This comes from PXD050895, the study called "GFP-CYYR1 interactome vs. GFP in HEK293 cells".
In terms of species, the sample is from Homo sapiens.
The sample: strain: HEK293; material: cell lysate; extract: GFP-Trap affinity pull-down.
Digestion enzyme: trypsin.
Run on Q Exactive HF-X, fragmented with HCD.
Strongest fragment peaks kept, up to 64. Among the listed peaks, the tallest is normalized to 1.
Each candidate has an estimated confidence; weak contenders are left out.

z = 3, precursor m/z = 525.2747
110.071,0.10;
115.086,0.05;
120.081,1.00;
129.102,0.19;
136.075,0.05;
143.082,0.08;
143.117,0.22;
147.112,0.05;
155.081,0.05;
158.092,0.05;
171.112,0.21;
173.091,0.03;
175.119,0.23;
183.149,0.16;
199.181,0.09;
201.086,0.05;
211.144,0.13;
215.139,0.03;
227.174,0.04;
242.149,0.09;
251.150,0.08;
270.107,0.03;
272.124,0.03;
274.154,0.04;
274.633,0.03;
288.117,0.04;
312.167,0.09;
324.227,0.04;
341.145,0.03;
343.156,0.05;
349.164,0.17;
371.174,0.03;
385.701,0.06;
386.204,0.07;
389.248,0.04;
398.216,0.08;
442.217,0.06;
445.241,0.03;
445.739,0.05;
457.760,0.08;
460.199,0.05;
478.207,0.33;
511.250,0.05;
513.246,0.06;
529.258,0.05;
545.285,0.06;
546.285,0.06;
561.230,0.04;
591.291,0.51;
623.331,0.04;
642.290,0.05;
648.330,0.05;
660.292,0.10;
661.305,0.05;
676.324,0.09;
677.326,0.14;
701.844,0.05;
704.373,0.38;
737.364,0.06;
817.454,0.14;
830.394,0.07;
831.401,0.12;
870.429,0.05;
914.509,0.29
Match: VAAAESMPLLLECAR - very strong
Calculated monoisotopic mass: 1572.8004 Da
Mass error: +1.2 ppm
Intensity explained: 55%
Protein's organism: Homo sapiens
Stretches of unproven order: V1-A2, A4-S6, C13-A14
Interpreted peaks:
| m/z | ion |
|---|---|
| 175.119 | y1 |
| 349.164 | y3 |
| 478.207 | y4 |
| 591.291 | y5 |
| 704.373 | y6 |
| 817.454 | y7 |
| 914.509 | y8 |
| 457.760 | y8²⁺ |
| 171.112 | b2 |
| 242.149 | b3 |
| 529.258 | b6 |
| 660.292 | b7 |
| 870.429 | b9 |
| 158.092 | y1-NH3 |
| 460.199 | y4-H2O |
| 511.250 | b6-H2O |
| 642.290 | b7-H2O |
| 143.117 | a2 |
| 115.086 | AA-CO internal |
| 143.082 | AA internal |
| 173.091 | AE-CO internal |
| 183.149 | PL-CO internal |
| 199.181 | LL-CO internal |
| 201.086 | AE internal |
| 211.144 | PL internal |
| 227.174 | LL internal |
| 270.107 | AES-H2O internal |
| 272.124 | AAE internal |
| 288.117 | AES internal |
| 324.227 | PLL internal |